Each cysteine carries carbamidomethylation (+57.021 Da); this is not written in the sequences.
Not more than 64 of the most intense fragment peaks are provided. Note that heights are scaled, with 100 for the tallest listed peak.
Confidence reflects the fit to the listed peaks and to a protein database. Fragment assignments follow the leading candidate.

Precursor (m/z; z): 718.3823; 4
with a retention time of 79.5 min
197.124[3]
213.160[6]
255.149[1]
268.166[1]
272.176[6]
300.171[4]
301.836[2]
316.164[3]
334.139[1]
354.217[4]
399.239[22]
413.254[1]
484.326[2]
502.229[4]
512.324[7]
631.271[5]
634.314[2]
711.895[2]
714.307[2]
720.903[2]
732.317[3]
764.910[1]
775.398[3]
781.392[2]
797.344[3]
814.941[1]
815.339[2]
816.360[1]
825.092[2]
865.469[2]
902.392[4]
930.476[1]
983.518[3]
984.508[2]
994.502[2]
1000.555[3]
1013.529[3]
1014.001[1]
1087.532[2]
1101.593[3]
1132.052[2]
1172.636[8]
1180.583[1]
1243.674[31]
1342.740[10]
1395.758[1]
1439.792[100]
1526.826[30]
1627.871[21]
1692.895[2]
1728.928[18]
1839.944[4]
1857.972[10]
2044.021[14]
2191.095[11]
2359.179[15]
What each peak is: 634.314 = y6 | 301.836 = y8+++ | 1000.555 = y9 | 1101.593 = y10 | 1172.636 = y11 | 1243.674 = y12 | 1342.740 = y13 | 1439.792 = y14 | 1526.826 = y15 | 1627.871 = y16 | 1728.928 = y17 | 1857.972 = y18 | 2044.021 = y20 | 2191.095 = y21 | 2359.179 = y23 | 213.160 = b2 | 399.239 = b3 | 512.324 = b4 | 983.518 = y9-NH3 | 711.895 = y14-NH3++ | 1839.944 = y18-H2O | 1014.001 = y20-NH3++ | 1087.532 = y21-NH3++ | 484.326 = a4 | 268.166 = int(PVA) | 272.176 = int(LW-CO) | 300.171 = int(LW) | 316.164 = int(PAF) | 334.139 = int(FGE) | 413.254 = int(LWL) | 502.229 = int(PAFGE) | 631.271 = int(PAFGEE)
Top candidate: VLWLPAFGEETTSPVAATPIRPSTSSR 0.99
Molecular formula: C129H204N34O40
Share of listed intensity explained: 88%
Bonds covered: 17 of 26
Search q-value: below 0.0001
Protein: MSP domain-containing protein (SMACR_05523, A0A8S9A087)
Location: 119-145
Protein's organism: Sordaria macrospora
Residues whose order the peaks leave open: V1-L2, P5-A6, G8-E9, I20-R21, P22-R27

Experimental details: organism=Sordaria macrospora. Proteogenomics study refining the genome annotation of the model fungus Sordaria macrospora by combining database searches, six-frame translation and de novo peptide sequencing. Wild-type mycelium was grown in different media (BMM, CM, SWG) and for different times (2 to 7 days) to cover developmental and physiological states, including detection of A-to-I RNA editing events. The sample: strain: R19027 (wild type); genotype: wild type; genome: PRJNA391581; material: mycelium; time: 7 days; medium: BMM liquid medium; method: trypsin digestion, pH 8. The protease used was trypsin.